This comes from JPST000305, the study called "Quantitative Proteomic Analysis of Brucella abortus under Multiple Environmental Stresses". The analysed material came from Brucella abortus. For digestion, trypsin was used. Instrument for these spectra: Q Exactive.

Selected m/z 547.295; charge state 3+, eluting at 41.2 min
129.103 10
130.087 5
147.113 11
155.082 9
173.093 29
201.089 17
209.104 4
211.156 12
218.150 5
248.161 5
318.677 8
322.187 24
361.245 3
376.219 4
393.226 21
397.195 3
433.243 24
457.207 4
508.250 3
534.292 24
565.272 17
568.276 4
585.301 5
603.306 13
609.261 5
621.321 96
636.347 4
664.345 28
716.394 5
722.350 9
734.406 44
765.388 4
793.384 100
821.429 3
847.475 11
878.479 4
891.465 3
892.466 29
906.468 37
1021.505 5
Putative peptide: ALHAN[+0.9840]GVEILSTGGTAK (0.99)
PTMs: deamidation on N5
Theoretical neutral mass: 1638.8577 Da
Share of listed intensity explained: 81%
Protein match: Bifunctional purine biosynthesis protein PurH (purH, Q57B71)
Location: 35-51
Species: Brucella abortus
Neutral mass: 1638.863 Da
Stretches of unproven order: A1-H3, G14-T15
Annotation: 147.113 y1 | 218.150 y2 | 376.219 y4 | 433.243 y5 | 534.292 y6 | 621.321 y7 | 734.406 y8 | 322.187 b3 | 393.226 b4 | 508.250 b5 | 565.272 b6 | 664.345 b7 | 793.384 b8 | 397.195 b8 2+ | 906.468 b9 | 129.103 y1-H2O | 130.087 y1-NH3 | 603.306 y7-H2O | 716.394 y8-H2O | 636.347 a7 | 765.388 a8 | 878.479 a9 | 155.082 internal-TA-H2O | 173.093 internal-TA | 209.104 internal-HA